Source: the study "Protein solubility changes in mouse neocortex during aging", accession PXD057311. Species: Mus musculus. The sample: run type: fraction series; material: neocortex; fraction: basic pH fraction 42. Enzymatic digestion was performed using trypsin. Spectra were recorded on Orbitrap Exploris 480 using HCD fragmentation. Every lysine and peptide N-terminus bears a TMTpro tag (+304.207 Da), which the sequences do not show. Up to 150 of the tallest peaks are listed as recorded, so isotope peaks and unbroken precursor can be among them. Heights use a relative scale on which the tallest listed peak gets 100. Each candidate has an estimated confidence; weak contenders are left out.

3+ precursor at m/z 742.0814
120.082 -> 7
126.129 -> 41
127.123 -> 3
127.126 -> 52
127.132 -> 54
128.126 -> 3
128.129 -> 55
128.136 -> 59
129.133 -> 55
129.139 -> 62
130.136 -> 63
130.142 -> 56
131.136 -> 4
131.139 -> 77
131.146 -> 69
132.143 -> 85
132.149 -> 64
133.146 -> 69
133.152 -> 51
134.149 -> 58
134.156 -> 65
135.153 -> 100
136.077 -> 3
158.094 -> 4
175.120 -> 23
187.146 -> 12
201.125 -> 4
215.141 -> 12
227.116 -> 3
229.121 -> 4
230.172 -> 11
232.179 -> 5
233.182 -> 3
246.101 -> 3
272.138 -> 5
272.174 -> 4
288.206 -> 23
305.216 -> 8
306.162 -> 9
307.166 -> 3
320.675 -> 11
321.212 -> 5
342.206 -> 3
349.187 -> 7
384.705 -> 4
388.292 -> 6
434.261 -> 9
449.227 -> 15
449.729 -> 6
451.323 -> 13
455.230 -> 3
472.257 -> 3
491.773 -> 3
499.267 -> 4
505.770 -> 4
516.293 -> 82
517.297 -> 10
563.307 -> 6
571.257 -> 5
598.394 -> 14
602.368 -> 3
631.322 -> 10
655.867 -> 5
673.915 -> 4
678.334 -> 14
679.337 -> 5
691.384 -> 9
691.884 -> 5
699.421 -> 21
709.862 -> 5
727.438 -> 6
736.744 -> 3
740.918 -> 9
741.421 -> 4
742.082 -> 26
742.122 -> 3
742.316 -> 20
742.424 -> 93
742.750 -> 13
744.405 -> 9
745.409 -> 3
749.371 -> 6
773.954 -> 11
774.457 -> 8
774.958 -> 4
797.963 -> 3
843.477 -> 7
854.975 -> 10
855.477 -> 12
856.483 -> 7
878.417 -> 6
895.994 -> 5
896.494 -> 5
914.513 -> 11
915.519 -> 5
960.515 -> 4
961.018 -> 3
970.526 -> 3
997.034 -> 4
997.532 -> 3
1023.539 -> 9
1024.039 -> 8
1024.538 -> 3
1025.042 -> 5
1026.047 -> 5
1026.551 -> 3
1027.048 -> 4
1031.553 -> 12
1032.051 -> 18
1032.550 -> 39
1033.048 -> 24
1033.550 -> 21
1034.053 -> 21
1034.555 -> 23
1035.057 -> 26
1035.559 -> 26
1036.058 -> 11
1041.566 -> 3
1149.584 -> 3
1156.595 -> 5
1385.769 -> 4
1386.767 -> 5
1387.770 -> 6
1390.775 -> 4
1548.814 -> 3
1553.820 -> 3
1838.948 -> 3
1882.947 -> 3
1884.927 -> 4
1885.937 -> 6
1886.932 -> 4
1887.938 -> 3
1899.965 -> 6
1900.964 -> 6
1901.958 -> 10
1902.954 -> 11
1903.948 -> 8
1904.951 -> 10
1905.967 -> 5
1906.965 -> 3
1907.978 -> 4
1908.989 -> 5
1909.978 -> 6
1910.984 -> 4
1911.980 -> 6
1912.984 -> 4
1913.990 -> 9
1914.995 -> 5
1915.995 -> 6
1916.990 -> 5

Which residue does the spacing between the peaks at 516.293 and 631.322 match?
A residue mass of 115.027, that of aspartate (D), matches the observed gap of 115.029.

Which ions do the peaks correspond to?
175.120 -> y1 +R, 516.293 -> y4 +LNN, 631.322 -> y5 +D, 744.405 -> y6 +I, 843.477 -> y7 +V, 914.513 -> y8 +A, 673.915 -> y9(2+) +K, 773.954 -> y11(2+) +AE, 895.994 -> y13(2+) +ED, 434.261 -> b1 +E, 563.307 -> b2 +E, 678.334 -> b3 +D, 749.371 -> b4 +A, 878.417 -> b5 +E, 655.867 -> b6(2+) +K, 691.384 -> b7(2+) +A, 854.975 -> b10(2+) +VID, 158.094 -> y1-17, 272.138 -> y2-17, 499.267 -> y4-17, 742.082 -> precursor(3+), 342.206 -> internal IDL, 305.216 -> tag ion, 126.129 -> reporter, 127.123 -> reporter, 127.126 -> reporter, 127.132 -> reporter, 128.126 -> reporter, 128.129 -> reporter, 128.136 -> reporter, 129.133 -> reporter, 129.139 -> reporter, 130.136 -> reporter, 130.142 -> reporter, 131.136 -> reporter, 131.139 -> reporter, 131.146 -> reporter, 132.143 -> reporter, 132.149 -> reporter, 133.146 -> reporter, 133.152 -> reporter, 134.149 -> reporter, 134.156 -> reporter, 135.153 -> reporter, 517.297 -> y4 iso1, 679.337 -> b3 iso1, 691.884 -> b7(2+) iso1, 745.409 -> y6 iso1, 774.457 -> y11(2+) iso1, 774.958 -> y11(2+) iso2, 855.477 -> b10(2+) iso1, 896.494 -> y13(2+) iso1, 915.519 -> y8 iso1

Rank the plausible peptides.
EEDAEKAVIDLNNR (near certain)